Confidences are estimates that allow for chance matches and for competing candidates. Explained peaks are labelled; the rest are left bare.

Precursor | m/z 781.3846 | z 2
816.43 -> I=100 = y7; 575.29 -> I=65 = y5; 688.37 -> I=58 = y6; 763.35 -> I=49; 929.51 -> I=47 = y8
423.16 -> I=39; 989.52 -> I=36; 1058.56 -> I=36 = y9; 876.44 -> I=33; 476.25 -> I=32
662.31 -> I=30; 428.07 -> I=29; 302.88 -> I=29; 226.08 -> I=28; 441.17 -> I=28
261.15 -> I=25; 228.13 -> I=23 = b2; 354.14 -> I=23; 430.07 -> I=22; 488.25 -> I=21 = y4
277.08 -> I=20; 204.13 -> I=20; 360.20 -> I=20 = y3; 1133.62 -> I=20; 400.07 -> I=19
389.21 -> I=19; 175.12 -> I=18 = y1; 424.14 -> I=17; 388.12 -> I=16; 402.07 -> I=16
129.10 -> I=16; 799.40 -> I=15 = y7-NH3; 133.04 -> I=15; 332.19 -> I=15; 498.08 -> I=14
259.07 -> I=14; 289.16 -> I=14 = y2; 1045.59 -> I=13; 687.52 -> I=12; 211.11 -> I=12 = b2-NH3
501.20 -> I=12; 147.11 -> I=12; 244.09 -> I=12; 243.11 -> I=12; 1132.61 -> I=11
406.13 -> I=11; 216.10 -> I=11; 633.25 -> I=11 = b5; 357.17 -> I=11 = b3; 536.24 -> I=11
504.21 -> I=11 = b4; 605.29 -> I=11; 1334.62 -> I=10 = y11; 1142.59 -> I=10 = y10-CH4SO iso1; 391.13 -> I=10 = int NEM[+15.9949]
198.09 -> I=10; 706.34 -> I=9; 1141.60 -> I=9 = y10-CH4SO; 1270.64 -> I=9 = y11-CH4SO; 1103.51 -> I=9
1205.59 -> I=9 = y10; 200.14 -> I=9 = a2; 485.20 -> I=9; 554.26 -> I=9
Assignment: LNEM[+15.9949]EIQLSQANR
ID confidence: very strong, 99%
Modifications: oxidation on M4; Formula: C63H108N20O24S; Error: -1.3 ppm; Backbone bonds with an ion: 11 of 12; Observed mass: 1560.755 Da

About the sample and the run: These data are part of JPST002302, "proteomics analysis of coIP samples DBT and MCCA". Organism: Mus musculus. Experimental condition: genotype: wild type; treatment: anti-DBT antibody pull-down. Digestion protease: trypsin. The instrument in this experiment was Q Exactive; ions were fragmented by HCD.